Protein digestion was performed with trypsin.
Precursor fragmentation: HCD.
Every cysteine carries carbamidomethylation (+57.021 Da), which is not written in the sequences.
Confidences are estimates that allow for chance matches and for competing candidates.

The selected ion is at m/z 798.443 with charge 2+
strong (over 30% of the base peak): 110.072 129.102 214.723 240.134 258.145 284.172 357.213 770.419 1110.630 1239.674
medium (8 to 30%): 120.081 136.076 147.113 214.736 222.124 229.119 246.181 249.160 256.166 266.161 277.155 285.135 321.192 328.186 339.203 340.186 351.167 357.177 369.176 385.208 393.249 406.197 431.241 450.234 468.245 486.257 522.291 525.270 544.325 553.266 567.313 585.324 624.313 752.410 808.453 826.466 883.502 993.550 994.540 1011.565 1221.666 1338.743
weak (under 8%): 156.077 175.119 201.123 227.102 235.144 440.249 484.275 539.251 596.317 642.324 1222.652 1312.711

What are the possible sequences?
EKVEVQLPELFHK, probability 99%

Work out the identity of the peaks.
mz,ion
110.072,H immonium
120.081,F immonium
129.102,y1-H2O
147.113,y1
201.123,int. VE-CO
227.102,int. PE
229.119,int. VE
240.134,b2-H2O
258.145,b2
266.161,y2-H2O
284.172,y2
285.135,int. FH
328.186,int. VEV
339.203,b3-H2O
340.186,b3-NH3
357.177,int. EVQ
357.213,b3
431.241,y3
468.245,b4-H2O
486.257,b4
544.325,y4
567.313,b5-H2O
585.324,b5
624.313,int. PELFH
752.410,y6-H2O
770.419,y6
808.453,b7-H2O
826.466,b7
883.502,y7
993.550,y8-H2O
994.540,y8-NH3
1011.565,y8
1110.630,y9
1221.666,y10-H2O
1222.652,y10-NH3
1239.674,y10
1312.711,b11
1338.743,y11

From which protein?
Voltage-gated potassium channel subunit beta-2 (KCNAB2, Q13303, Homo sapiens), residues 223 to 235 (not unique: other genes encoding it, 2).

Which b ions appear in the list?
b2, b3, b4, b5, b7 and b11.